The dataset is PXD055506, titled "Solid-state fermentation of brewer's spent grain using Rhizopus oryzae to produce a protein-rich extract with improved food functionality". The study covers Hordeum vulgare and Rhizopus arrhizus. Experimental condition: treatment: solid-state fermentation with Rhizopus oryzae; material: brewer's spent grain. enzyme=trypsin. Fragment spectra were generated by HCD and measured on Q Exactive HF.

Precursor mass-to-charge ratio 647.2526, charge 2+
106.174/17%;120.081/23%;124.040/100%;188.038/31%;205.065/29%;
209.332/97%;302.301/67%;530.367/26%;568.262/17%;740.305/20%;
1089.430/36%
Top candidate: GM(ox)SDFGDEEYK
Confidence: good, 90%
Molecular formula: C54H76N12O23S
Precursor error: +3.1 ppm
Explained intensity: 27%
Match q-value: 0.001
Annotation: y4 at 568.262, y6 at 740.305, y9 at 1089.430, b2 at 205.065, imm F at 120.081